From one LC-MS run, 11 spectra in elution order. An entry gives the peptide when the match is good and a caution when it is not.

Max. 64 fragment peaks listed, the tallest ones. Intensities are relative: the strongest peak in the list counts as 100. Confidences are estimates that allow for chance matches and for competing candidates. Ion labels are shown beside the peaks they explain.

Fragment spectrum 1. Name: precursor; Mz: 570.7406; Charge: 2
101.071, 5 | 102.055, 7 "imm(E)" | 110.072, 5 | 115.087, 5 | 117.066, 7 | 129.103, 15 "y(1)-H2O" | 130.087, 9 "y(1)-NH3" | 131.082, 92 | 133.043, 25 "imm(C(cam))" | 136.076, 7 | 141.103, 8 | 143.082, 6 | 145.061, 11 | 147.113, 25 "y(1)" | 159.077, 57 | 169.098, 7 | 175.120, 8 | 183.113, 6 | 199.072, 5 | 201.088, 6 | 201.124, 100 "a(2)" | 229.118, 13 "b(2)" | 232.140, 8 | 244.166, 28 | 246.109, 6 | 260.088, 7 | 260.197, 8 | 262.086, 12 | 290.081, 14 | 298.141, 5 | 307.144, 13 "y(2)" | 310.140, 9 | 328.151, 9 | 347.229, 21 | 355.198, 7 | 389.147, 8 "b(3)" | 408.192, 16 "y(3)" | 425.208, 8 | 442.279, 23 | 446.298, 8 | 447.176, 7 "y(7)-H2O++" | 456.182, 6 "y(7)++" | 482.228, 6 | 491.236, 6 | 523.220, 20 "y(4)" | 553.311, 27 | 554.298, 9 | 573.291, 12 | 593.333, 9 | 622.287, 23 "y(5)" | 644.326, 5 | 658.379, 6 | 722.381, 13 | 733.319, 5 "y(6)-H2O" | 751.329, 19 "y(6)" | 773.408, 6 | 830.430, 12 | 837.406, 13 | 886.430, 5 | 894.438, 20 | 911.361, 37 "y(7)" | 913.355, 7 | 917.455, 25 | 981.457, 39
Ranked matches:
#1 DIC[+57.0215]EVDTC[+57.0215]K selected as M+1 0.99
Modifications: carbamidomethylation on C3 and carbamidomethylation on C8

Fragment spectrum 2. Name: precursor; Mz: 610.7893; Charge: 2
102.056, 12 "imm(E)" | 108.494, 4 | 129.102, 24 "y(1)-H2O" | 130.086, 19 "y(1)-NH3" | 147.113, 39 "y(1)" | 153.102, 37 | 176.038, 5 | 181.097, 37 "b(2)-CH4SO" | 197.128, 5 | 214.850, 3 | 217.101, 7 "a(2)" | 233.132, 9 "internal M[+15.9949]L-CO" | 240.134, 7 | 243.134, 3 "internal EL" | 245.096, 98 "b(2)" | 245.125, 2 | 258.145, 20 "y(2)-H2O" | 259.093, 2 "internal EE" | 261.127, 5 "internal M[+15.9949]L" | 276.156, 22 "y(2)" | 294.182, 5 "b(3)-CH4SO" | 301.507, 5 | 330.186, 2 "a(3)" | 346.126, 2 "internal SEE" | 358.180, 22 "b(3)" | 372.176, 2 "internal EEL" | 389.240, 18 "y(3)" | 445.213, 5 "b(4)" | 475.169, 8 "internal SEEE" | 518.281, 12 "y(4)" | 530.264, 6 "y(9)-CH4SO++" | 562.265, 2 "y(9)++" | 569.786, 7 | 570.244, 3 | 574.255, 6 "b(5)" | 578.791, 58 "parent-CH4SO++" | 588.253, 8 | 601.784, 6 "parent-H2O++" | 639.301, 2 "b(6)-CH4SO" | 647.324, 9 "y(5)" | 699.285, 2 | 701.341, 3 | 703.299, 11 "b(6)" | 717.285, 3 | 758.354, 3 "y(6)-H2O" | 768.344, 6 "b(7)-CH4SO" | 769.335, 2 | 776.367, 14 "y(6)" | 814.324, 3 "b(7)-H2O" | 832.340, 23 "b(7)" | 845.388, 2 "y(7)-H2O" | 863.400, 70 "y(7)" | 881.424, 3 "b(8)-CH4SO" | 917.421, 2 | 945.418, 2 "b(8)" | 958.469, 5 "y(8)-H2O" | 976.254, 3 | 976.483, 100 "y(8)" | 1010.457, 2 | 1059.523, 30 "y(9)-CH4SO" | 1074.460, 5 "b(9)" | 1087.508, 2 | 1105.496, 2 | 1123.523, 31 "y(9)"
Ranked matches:
#1 PM[+15.9949]LSEEELEK 0.99
Modifications: oxidation on M2

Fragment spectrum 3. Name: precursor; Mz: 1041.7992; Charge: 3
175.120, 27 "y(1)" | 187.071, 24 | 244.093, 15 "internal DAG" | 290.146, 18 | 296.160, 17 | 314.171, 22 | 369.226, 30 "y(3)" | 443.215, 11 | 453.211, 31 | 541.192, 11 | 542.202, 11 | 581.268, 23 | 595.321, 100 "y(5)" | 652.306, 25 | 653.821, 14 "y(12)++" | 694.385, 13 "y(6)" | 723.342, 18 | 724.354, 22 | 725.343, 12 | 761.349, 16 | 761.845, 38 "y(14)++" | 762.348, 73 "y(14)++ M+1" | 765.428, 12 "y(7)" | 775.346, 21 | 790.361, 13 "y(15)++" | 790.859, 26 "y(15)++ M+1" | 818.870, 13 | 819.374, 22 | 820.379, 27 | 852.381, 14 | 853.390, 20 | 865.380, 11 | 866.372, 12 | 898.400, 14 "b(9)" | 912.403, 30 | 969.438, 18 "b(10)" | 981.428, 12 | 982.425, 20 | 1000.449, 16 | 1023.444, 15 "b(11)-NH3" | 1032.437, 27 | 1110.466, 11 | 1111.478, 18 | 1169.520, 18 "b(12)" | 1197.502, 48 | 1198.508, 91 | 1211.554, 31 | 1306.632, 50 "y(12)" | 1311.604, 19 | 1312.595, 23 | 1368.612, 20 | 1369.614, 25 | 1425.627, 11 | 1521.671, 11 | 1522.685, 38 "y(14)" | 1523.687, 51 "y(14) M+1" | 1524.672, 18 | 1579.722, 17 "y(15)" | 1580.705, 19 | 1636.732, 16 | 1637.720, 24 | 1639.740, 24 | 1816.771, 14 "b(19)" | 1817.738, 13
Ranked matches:
#1 REDAGPSGQAAEGTESGSEPDEAEAVPEPPR selected as M+1 0.90
Modifications: none

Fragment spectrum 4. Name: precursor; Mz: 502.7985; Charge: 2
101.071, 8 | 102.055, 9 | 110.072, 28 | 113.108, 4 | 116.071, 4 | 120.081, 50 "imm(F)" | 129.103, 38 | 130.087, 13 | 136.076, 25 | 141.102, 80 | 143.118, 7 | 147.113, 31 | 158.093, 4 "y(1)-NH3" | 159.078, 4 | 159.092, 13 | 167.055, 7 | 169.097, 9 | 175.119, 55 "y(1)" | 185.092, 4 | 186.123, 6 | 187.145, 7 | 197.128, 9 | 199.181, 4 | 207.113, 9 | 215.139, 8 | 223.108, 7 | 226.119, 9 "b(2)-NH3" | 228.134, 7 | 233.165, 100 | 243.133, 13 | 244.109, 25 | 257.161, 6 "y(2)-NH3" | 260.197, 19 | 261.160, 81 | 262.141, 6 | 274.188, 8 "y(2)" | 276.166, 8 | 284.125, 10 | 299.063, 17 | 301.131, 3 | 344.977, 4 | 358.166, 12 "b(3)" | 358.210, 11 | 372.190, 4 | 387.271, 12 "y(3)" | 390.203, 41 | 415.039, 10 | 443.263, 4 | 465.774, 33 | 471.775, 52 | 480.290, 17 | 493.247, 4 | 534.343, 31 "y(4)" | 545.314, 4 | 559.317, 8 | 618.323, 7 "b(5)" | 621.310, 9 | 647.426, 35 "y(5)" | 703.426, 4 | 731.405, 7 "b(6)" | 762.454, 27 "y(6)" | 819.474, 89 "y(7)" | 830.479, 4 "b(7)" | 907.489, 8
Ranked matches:
#1 K[+57.0215]GDLFLVR 0.70

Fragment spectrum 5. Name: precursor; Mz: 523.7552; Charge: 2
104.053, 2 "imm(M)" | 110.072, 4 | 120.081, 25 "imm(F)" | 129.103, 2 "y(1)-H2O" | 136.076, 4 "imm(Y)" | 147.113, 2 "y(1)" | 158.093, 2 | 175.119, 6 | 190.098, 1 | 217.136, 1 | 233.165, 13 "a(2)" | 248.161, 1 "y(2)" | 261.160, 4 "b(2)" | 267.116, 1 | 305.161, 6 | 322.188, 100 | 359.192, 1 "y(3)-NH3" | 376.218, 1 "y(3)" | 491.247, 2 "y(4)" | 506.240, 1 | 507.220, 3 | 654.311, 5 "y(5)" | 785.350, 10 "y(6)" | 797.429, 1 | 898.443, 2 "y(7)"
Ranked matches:
#1 FLMYDQTK selected as M+1 0.99
Modifications: none

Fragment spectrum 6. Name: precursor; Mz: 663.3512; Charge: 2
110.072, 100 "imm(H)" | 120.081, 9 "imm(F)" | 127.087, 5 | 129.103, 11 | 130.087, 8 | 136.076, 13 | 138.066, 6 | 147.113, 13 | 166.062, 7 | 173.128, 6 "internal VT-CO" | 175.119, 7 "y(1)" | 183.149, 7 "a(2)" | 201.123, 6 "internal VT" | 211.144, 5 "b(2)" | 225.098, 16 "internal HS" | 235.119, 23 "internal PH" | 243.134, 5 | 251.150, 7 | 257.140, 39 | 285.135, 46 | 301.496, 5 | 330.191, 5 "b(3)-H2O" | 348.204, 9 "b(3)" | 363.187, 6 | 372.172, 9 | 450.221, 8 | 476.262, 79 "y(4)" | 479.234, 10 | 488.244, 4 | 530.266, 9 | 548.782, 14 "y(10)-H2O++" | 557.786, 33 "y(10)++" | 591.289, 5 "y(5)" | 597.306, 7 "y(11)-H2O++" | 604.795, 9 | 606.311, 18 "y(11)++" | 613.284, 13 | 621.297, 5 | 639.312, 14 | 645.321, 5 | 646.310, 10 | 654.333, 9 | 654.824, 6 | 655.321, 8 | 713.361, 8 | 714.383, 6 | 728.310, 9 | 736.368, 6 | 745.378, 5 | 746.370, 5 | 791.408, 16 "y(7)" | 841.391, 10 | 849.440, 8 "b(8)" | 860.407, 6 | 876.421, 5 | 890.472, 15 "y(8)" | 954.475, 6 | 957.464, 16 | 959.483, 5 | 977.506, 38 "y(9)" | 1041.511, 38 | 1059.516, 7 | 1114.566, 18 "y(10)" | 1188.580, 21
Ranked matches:
#1 IPHSVTVDPFGR selected as M+1 0.90
Modifications: none

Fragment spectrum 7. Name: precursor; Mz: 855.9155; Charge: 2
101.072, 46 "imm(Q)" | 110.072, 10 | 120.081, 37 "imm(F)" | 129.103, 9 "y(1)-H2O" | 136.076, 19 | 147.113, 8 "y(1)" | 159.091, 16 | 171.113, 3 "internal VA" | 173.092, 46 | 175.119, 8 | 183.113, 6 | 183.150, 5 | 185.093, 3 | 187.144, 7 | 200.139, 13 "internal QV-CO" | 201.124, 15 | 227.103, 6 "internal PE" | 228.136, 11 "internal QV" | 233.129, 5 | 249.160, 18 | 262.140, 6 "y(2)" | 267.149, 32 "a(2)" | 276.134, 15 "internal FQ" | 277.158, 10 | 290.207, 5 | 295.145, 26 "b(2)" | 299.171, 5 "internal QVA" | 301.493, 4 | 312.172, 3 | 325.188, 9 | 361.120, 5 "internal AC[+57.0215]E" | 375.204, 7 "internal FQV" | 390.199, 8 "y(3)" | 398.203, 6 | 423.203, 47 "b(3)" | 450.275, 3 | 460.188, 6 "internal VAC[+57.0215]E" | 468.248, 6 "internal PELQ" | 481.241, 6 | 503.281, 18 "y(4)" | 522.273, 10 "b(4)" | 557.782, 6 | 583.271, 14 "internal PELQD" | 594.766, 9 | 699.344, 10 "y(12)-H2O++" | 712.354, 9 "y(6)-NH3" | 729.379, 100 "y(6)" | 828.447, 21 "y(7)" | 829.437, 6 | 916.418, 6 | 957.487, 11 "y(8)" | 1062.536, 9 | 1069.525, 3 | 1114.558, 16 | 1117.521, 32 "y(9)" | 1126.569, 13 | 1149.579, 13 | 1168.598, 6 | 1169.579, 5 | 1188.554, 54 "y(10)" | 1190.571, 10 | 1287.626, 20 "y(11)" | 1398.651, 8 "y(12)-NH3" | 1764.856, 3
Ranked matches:
#1 FFQVAC[+57.0215]EVPELQDK selected as M+1 0.99
Modifications: carbamidomethylation on C6

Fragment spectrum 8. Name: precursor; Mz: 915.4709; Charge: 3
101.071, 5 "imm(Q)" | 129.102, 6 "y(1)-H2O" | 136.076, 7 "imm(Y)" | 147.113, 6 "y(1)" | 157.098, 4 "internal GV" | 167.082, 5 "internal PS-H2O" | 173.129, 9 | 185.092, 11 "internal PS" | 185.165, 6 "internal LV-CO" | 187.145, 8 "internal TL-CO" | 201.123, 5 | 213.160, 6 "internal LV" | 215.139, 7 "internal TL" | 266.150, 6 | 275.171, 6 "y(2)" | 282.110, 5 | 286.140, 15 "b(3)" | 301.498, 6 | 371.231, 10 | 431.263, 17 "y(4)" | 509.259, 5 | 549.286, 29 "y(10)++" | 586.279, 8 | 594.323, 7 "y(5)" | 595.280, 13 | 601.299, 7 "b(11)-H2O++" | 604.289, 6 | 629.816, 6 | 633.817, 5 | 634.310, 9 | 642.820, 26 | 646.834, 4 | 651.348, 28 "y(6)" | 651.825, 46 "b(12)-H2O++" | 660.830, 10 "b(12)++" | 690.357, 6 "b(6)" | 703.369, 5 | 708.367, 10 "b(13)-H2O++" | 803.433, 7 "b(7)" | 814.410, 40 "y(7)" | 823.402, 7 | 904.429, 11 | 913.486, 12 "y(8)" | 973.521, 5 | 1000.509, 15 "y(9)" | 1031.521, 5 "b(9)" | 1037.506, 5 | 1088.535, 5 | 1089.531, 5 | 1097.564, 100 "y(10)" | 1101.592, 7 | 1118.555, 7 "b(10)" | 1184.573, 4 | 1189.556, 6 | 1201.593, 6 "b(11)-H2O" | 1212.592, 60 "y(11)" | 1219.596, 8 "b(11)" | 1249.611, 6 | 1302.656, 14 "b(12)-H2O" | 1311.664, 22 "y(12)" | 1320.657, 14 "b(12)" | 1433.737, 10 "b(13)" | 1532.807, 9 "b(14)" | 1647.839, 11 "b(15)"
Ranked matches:
#1 IGDIPH[+57.0215]LNNSTTLVDPSVYGYGVQK 0.70

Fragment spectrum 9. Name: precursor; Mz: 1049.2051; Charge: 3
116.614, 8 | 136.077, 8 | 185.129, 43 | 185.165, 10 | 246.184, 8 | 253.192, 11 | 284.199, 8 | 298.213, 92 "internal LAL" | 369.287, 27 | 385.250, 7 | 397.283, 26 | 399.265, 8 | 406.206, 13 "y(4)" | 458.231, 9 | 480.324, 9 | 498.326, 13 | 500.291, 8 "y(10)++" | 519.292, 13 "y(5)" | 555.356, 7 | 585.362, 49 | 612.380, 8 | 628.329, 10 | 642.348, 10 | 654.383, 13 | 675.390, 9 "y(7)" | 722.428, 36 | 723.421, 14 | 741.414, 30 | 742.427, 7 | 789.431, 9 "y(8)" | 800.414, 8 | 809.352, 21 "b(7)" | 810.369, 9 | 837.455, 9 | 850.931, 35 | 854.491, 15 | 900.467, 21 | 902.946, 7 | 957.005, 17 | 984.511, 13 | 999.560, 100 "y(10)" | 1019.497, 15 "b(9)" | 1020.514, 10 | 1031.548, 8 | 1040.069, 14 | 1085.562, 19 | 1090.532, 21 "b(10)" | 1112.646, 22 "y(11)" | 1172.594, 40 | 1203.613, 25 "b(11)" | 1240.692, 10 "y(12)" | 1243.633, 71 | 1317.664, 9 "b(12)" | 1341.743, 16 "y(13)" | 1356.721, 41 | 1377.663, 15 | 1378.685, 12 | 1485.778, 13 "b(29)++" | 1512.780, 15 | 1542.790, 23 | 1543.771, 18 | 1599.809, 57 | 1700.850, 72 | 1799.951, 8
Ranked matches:
#1 HSVQQDNPLALNTGEQATQLPLNGVLGSSR selected as M+1 0.85
Modifications: none

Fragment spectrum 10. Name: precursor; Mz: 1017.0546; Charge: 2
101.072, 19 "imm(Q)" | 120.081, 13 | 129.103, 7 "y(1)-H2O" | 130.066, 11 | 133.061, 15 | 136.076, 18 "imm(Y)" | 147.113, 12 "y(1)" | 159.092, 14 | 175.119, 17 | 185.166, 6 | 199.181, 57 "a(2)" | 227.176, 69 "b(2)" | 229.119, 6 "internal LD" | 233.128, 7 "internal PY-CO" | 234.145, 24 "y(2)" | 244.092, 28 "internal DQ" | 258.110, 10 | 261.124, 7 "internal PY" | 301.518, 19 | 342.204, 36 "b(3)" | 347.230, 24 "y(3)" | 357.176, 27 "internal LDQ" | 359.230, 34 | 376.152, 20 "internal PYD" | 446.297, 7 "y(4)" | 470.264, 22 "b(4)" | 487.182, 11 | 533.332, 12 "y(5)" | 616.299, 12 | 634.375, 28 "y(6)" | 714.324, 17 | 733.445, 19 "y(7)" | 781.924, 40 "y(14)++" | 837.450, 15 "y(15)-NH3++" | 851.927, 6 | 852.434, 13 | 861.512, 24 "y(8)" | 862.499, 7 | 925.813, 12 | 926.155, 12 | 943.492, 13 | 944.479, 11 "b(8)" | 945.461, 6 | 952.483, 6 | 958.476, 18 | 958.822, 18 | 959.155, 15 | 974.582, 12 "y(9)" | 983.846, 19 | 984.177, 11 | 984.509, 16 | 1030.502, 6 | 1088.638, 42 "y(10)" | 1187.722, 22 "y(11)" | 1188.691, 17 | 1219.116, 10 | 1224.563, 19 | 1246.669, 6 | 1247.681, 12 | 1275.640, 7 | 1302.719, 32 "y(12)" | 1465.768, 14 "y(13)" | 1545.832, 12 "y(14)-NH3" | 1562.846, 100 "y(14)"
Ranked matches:
#1 ILDQPYDVNLQVTSVLSK selected as M+1 0.99
Modifications: none

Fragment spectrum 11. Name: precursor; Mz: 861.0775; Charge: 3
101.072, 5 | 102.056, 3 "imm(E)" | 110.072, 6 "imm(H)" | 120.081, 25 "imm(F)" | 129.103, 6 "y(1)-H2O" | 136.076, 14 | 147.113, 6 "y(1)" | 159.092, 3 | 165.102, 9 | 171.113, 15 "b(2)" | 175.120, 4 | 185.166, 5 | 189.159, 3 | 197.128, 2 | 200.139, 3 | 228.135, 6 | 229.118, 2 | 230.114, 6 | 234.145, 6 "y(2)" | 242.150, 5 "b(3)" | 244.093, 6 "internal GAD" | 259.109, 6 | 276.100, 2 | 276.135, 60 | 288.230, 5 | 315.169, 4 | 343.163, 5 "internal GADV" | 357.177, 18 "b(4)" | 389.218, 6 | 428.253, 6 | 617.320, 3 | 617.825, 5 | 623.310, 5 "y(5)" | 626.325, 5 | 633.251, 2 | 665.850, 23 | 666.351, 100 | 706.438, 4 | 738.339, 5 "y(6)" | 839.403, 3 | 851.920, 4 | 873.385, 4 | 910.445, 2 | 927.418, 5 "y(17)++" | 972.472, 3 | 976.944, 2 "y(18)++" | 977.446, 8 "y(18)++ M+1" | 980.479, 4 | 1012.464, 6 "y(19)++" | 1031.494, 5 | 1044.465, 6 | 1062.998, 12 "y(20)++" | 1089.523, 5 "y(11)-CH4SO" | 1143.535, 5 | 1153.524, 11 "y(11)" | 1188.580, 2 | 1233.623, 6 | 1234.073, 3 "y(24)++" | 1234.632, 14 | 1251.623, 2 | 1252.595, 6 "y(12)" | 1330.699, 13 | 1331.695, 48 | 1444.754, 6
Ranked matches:
#1 LGADVTAVEFMGHVGGMGIDM[+15.9949]EISK selected as M+1 0.99
Modifications: oxidation on M21

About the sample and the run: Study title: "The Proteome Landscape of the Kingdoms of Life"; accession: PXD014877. Sample conditions: organism: Gallus gallus; fraction: high-pH fraction 7. The digesting enzyme was trypsin. Fragmentation: HCD; instrument: Q Exactive.